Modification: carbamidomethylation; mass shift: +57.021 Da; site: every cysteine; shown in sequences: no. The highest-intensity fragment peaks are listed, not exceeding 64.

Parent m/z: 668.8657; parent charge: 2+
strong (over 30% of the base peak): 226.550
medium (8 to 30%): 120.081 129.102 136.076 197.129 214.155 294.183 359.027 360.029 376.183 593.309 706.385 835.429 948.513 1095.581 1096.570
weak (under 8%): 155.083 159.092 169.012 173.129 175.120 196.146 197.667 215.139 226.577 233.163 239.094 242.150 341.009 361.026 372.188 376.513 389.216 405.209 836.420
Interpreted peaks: 175.12 [y1]; 593.31 [y5]; 706.39 [y6]; 835.43 [y7]; 948.51 [y8]; 1095.58 [y9]; 242.15 [b2]; 389.22 [b3]; 372.19 [b3-NH3]; 214.16 [a2]; 120.08 [imm. F]; 136.08 [imm. Y]
Suggested sequence: QLFIELGPTYR, probability 0.99
Molecular formula: C63H97N15O17; Monoisotopic mass: 1335.7187 Da; Mass error: -1.4 ppm; Explained intensity: 35%; Protein: Cytochrome P450 (FOMPIDRAFT_1022169, S8G193); Position in protein: 111-121; Order not fixed by the main ion series: Q1-L2, G7-Y10

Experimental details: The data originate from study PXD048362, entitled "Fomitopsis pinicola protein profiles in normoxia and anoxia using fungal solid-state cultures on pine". organism=Fomitopsis pinicola. Proteolytic enzyme: trypsin. Analysis was carried out on Orbitrap Exploris 480.